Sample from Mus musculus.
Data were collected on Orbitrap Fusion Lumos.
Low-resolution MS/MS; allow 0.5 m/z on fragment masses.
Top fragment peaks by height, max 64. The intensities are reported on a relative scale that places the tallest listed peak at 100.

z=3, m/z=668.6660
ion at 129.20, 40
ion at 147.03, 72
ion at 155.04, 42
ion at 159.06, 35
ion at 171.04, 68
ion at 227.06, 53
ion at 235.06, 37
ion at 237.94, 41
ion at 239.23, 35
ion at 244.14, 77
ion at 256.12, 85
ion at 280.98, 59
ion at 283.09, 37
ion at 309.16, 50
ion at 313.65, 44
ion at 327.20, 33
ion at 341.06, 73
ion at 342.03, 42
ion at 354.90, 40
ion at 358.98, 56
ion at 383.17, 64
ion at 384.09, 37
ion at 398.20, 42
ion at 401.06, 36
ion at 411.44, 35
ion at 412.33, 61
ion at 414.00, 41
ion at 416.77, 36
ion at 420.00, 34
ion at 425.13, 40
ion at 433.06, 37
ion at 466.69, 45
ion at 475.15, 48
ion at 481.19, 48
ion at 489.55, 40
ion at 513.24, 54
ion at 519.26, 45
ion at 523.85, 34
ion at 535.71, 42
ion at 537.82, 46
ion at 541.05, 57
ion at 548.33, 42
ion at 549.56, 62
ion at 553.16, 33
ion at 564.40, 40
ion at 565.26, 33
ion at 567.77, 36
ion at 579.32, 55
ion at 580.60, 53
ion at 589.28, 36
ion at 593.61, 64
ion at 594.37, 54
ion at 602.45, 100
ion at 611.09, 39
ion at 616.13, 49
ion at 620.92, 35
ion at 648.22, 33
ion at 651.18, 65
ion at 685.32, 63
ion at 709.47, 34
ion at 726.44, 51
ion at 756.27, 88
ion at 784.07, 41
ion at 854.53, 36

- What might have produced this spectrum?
  GLLPGTAPGLDSAAGFS[+79.9663]PAPK 99%

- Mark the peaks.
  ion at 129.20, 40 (?)
ion at 147.03, 72 (y1+)
ion at 155.04, 42 (?)
ion at 159.06, 35 (?)
ion at 171.04, 68 (b2+)
ion at 227.06, 53 (?)
ion at 235.06, 37 (?)
ion at 237.94, 41 (?)
ion at 239.23, 35 (?)
ion at 244.14, 77 (y2+)
ion at 256.12, 85 (?)
ion at 280.98, 59 (?)
ion at 283.09, 37 (?)
ion at 309.16, 50 (?)
ion at 313.65, 44 (?)
ion at 327.20, 33 (?)
ion at 341.06, 73 (?)
ion at 342.03, 42 (?)
ion at 354.90, 40 (?)
ion at 358.98, 56 (?)
ion at 383.17, 64 (?)
ion at 384.09, 37 (?)
ion at 398.20, 42 (?)
ion at 401.06, 36 (?)
ion at 411.44, 35 (?)
ion at 412.33, 61 (y4+)
ion at 414.00, 41 (?)
ion at 416.77, 36 (?)
ion at 420.00, 34 (?)
ion at 425.13, 40 (?)
ion at 433.06, 37 (?)
ion at 466.69, 45 (?)
ion at 475.15, 48 (?)
ion at 481.19, 48 (?)
ion at 489.55, 40 (?)
ion at 513.24, 54 (?)
ion at 519.26, 45 (?)
ion at 523.85, 34 (?)
ion at 535.71, 42 (?)
ion at 537.82, 46 (?)
ion at 541.05, 57 (?)
ion at 548.33, 42 (?)
ion at 549.56, 62 (?)
ion at 553.16, 33 (?)
ion at 564.40, 40 (y11++)
ion at 565.26, 33 (?)
ion at 567.77, 36 (?)
ion at 579.32, 55 (y5+)
ion at 580.60, 53 (?)
ion at 589.28, 36 (?)
ion at 593.61, 64 (?)
ion at 594.37, 54 (?)
ion at 602.45, 100 (?)
ion at 611.09, 39 (?)
ion at 616.13, 49 (?)
ion at 620.92, 35 (y12++)
ion at 648.22, 33 (?)
ion at 651.18, 65 (?)
ion at 685.32, 63 (?)
ion at 709.47, 34 (?)
ion at 726.44, 51 (y6+)
ion at 756.27, 88 (?)
ion at 784.07, 41 (y16++)
ion at 854.53, 36 (y8+)

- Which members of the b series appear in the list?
  b2.

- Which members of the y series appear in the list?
  y1, y2, y4, y5, y6, y8, y11, y12 and y16.

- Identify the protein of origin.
  Cyclin-L2 (Ccnl2, Q9JJA7), residues 312 to 332.